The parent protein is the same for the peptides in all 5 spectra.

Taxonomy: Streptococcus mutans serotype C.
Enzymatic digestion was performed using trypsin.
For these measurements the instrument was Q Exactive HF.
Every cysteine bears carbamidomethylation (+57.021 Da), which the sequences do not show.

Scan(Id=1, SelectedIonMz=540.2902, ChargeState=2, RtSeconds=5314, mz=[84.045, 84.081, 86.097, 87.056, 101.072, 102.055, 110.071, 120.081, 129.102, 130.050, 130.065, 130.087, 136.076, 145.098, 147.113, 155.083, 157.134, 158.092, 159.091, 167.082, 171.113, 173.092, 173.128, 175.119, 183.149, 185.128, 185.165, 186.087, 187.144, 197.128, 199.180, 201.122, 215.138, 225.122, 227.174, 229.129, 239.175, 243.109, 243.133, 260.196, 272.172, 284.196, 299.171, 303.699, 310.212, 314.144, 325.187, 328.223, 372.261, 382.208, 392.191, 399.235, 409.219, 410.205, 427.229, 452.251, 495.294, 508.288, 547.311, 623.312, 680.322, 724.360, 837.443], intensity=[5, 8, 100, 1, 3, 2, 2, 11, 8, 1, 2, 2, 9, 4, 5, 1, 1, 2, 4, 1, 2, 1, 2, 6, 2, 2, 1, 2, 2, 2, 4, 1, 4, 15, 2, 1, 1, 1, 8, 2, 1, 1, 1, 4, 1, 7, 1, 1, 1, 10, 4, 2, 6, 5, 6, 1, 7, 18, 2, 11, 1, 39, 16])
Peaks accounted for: y1 +R 175.12, y3 +YA 409.22, y4 +V 508.29, y5 +D 623.31, y6 +T 724.36, y7 +I 837.44, b1 +(ac)-S 130.05, b2 +I 243.13, y1-NH3 158.09, y2-NH3 229.13, y3-NH3 392.19, b2-H2O 225.12, a1 102.06, a2 215.14, a3 328.22, internal-II-CO 199.18, internal-II 227.17, Imm-L/I 86.10, Imm-Y 136.08
Possible identities:
1. (ac)-SIITDVYAR [99%]

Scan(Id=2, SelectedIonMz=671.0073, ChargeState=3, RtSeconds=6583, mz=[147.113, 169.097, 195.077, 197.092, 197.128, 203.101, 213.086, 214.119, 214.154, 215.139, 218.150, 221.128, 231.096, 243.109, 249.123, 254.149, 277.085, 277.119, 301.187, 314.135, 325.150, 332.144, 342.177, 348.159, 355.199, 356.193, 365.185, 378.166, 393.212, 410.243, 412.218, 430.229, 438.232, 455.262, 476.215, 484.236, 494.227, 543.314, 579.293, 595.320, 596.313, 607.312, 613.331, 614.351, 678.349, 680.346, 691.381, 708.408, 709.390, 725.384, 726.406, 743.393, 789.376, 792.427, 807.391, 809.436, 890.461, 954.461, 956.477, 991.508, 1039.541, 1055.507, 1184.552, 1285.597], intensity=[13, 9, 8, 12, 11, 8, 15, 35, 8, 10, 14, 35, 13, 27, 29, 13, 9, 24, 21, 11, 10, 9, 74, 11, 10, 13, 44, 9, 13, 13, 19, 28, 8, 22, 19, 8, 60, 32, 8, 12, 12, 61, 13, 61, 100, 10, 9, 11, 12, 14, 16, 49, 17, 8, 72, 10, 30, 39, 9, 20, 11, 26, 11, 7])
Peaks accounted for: y1 +K 147.11, y2 +A 218.15, y3 +M(ox) 365.19, y4 +E 494.23, y5 +I 607.31, y6 +A 678.35, y7 +E 807.39, y8 +F 954.46, y9 +T 1055.51, y10 +E 1184.55, y11 +T 1285.60, y17++ 956.48, b2 +VN 214.12, b3 +Q 342.18, b4 +I 455.26, b6 +GT 613.33, y3-CH4SO 301.19, y3-NH3 348.16, y4-CH4SO 430.23, y4-H2O 476.22, y5-CH4SO 543.31, y6-CH4SO 614.35, y7-CH4SO 743.39, y7-H2O 789.38, y8-CH4SO 890.46, y9-CH4SO 991.51, b2-NH3 197.09, b3-NH3 325.15, b4-NH3 438.23, b6-H2O 595.32, b7-H2O 708.41, b7-NH3 709.39, b10-H2O 1039.54, internal-TL-H2O 197.13, internal-TE-CO 203.10, internal-TE-H2O 213.09, internal-TL 215.14, internal-TF-CO 221.13, internal-TE 231.10, internal-NQ 243.11, internal-TF 249.12, internal-EM(ox) 277.09, internal-FE 277.12, internal-TET-H2O 314.14, internal-TET 332.14, internal-NQI 356.19, internal-ETF 378.17
Possible identities:
1. VNQIGTLTETFEAIEM(ox)AK [99%]

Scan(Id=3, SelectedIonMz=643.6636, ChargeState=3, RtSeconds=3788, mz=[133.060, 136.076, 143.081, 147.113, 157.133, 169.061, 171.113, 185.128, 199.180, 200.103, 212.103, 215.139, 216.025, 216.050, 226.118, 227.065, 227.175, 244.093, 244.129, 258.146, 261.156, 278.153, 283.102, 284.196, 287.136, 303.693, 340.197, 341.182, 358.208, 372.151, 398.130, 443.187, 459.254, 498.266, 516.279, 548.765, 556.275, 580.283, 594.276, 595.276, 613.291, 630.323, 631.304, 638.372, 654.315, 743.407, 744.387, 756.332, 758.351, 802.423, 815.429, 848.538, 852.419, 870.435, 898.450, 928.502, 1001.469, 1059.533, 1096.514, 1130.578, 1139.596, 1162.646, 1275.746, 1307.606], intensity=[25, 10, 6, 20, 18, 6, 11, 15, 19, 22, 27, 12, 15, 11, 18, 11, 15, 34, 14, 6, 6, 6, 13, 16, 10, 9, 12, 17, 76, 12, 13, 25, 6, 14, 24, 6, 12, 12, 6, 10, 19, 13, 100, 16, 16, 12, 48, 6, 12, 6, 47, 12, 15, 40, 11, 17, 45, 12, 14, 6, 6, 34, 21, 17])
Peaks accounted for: y1 +K 147.11, y2 +N 261.16, y3 +P 358.21, y4 +T 459.25, y5 +G 516.28, y6 +D 631.30, y7 +L 744.39, y8 +A 815.43, y9 +I 928.50, y10 +M 1059.53, y11 +A 1130.58, b2 +DQ 244.09, b3 +Q 372.15, b4 +A 443.19, b5 +I 556.28, b8 +DKA 870.44, b9 +M 1001.47, y2-NH3 244.13, y3-H2O 340.20, y3-NH3 341.18, y5-H2O 498.27, y6-H2O 613.29, b2-NH3 227.07, b8-H2O 852.42, internal-AI-CO 157.13, internal-AI 185.13, internal-QA 200.10, internal-PN 212.10
Possible identities:
1. DQQAIDKAMIALDGTPNK [99%]

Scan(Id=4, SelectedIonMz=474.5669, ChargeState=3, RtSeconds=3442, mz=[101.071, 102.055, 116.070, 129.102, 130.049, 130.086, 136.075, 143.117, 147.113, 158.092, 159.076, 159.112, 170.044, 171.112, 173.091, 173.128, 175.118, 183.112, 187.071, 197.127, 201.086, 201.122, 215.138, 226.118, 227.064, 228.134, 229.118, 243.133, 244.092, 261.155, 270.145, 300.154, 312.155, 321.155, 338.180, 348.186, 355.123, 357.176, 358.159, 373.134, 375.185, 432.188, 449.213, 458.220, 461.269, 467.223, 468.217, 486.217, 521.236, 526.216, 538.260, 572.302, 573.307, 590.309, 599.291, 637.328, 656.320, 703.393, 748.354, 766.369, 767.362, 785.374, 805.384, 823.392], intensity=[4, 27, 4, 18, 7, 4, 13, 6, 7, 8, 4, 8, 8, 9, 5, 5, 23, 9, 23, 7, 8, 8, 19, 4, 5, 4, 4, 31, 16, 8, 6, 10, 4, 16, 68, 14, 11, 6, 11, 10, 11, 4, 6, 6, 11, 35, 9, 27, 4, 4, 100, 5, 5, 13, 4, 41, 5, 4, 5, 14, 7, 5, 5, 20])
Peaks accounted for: y1 +R 175.12, y2 +Y 338.18, y3 +E 467.22, y4 +A 538.26, y5 +V 637.33, y6 +E 766.37, y7 +G 823.39, b2 +IE 243.13, b3 +D 358.16, b4 +Q 486.22, b6 +LG 656.32, y1-NH3 158.09, y2-NH3 321.16, y3-H2O 449.21, y4-NH3 521.24, y6-H2O 748.35, y7-H2O 805.38, a2 215.14, a4 458.22, internal-LG-CO 143.12, internal-GE-CO 159.08, internal-LG 171.11, internal-AE-CO 173.09, internal-GE 187.07, internal-AE 201.09, internal-EV 229.12, internal-DQ 244.09, internal-LGE 300.15, internal-EDQ-H2O 355.12, internal-DQL 357.18, internal-EDQ 373.13, Imm-Q 101.07, Imm-E 102.06, Imm-Y 136.08
Possible identities:
1. IEDQLGEVAEYR [99%]
Another precursor seems to contribute: VTSVEEAIEISNK (3+), giving y1 147.11, b2 201.12, y2 261.16, y3 348.19, y4 461.27, y5 590.31, y6 703.39

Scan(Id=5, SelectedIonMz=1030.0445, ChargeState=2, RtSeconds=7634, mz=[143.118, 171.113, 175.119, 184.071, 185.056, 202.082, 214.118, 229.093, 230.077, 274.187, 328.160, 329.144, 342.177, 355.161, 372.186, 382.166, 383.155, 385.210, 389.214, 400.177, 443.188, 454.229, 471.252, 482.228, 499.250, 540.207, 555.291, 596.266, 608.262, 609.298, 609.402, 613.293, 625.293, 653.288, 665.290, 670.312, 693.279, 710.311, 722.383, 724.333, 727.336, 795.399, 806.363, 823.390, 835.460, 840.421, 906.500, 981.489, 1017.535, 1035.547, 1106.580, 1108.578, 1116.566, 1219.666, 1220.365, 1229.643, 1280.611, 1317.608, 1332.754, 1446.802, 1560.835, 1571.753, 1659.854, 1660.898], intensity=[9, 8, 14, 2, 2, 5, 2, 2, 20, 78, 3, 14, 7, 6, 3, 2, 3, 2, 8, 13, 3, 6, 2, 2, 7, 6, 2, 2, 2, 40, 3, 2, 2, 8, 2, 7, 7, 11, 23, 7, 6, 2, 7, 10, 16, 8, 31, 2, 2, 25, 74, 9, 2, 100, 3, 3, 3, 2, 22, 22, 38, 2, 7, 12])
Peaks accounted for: y1 +R 175.12, y2 +V 274.19, y3 +D 389.21, y5 +GY 609.30, y6 +I 722.38, y7 +L 835.46, y8 +A 906.50, y9 +E 1035.55, y10 +A 1106.58, y11 +I 1219.67, y12 +I 1332.75, y13 +N 1446.80, y14 +N 1560.84, b2 +AV 171.11, b4 +DN 400.18, b5 +V 499.25, b6 +N 613.29, b7 +N 727.34, b8 +I 840.42, y3-NH3 372.19, y9-H2O 1017.54, b4-NH3 383.16, b5-NH3 482.23, b6-NH3 596.27, b7-NH3 710.31, b8-NH3 823.39, a2 143.12, a5 471.25, internal-DN-CO 202.08, internal-NV 214.12, internal-NN 229.09, internal-DN 230.08, internal-NVN 328.16, internal-VDN 329.14, internal-NNI 342.18, internal-IAEA 385.21, internal-DNVN 443.19
Possible identities:
1. AVDNVNNIIAEALIGYDVR [99%]

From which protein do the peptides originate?
Enolase (eno, Q8DTS9).

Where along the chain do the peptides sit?
SIITDVYAR (2-10), AVDNVNNIIAEALIGYDVR (67-85), DQQAIDKAMIALDGTPNK (86-103), VNQIGTLTETFEAIEMAK (342-359), IEDQLGEVAEYR (411-422).

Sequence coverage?
76 of its 432 residues (18%).